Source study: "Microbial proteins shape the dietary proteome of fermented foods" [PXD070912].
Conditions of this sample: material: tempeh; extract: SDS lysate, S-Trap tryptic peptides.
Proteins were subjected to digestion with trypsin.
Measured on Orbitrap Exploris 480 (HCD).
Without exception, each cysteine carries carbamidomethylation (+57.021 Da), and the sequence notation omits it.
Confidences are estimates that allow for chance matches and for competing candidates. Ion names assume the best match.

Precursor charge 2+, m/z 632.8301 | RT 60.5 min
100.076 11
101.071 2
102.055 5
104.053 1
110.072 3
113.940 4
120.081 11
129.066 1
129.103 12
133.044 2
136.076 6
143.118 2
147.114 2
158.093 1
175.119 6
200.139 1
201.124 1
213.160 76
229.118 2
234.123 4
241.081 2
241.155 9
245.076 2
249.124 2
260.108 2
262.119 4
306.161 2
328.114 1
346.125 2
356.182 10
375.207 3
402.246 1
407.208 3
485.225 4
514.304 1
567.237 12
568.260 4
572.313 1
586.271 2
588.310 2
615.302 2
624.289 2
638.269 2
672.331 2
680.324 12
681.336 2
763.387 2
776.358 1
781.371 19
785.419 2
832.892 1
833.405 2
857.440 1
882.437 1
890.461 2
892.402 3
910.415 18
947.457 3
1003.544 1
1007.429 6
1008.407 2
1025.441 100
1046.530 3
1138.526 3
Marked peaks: 890.46 [y9] | 1003.54 [y10] | 262.12 [b2] | 375.21 [b3] | 833.41 [b8] | 947.46 [b9] | 1046.53 [b10] | 201.12 [y2-H2O] | 234.12 [a2] | 120.08 [F immonium]
Candidates, best first:
1. NFLAGSKDNVIS	uncertain, 60%
Measured neutral mass: 1263.646 Da